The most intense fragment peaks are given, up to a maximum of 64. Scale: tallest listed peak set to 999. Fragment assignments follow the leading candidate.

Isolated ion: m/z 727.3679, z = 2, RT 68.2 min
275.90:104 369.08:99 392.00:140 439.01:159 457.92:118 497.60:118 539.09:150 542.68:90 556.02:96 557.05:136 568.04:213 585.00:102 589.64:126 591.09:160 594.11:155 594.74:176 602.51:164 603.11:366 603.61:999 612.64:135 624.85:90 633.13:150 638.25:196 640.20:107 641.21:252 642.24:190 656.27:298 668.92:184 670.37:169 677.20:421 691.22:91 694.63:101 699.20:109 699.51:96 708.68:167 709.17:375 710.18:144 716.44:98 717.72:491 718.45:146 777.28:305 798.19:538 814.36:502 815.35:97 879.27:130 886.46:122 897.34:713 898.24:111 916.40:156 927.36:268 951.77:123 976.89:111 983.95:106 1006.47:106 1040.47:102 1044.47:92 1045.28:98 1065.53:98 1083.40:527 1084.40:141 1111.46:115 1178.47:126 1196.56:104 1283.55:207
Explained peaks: [(275.90, "y2"), (439.01, "y3"), (539.09, "b5-18"), (557.05, "b5"), (568.04, "y4"), (638.25, "b6-18"), (656.27, "b6"), (718.45, "parent-18^2+"), (798.19, "y6"), (879.27, "y7-18"), (886.46, "b8"), (897.34, "y7"), (898.24, "y7 M+1"), (1083.40, "y8"), (1084.40, "y8 M+1"), (1178.47, "b10"), (1196.56, "y9"), (1283.55, "y10")]
Best match: AVSLWVETEYTR - 99%
Modifications: none
Elemental formula: C66H100N16O21
Mass error: -2.5 ppm
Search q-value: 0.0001
Precursor neutral mass: 1452.721 Da
Residues the ladder does not order: A1-V2, E7-T8, T11-R12

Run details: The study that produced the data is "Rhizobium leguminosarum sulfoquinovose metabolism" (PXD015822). The sample under study is from Rhizobium cf. leguminosarum. Experimental condition: material: whole cell lysate; treatment: sulfoquinovose. Peptides were produced with trypsin as the protease. Mass spectrometer: LTQ Orbitrap Elite. Fragmentation method: CID. The fragment scans are low resolution (about ±0.5 m/z).